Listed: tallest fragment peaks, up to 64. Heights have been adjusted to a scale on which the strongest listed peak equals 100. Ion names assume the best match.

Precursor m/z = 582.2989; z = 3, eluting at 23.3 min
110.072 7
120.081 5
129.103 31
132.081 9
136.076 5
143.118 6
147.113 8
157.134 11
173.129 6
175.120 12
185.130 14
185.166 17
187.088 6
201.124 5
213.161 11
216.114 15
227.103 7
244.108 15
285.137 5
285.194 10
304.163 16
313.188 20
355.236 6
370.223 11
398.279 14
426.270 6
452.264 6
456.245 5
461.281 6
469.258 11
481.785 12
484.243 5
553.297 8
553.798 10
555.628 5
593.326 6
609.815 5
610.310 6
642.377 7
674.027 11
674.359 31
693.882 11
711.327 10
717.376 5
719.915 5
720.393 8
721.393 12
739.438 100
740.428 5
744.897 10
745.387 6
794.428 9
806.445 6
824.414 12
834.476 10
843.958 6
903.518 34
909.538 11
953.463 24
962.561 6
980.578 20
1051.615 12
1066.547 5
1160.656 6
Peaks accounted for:
y1: 147.11
y8: 903.52
y8^2: 452.26
y11: 1160.66
y13^2: 693.88
b2: 244.11
y1-18: 129.10
a2: 216.11
Leading candidate: GWDPETGVPTESTLKK
Estimated probability: 0.90
Also possible: n/a
Error: +4.0 ppm
Explained intensity: 17%
Bonds covered: 5 of 15
Source protein: Aldehyde ferredoxin oxidoreductase (GFC01_00380, A0A6N7ILA7)
Position in protein: 592-607
Order not fixed by the main ion series: G1-W2, P4-E5, T6-V8, P9-K15
Probable second peptide in the scan: LAAGLPPEAVVK, charge 2, m/z 582.86; its peaks: b2 185.13, b4 313.19, b5 426.27, y7 739.44, y9 909.54, y10 980.58, y11 1051.62

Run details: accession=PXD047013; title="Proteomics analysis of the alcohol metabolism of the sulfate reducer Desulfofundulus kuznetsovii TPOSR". The sample was prepared from Desulfofundulus sp. TPOSR. Conditions of this sample: strain: TPOSR (DSM 110707); genome: GCF_011393055.1; material: cells; treatment: lactate (20 mM) as electron donor; time: mid-exponential phase. Cleaved with trypsin. Note that the data were acquired on Orbitrap Exploris 480 with HCD fragmentation.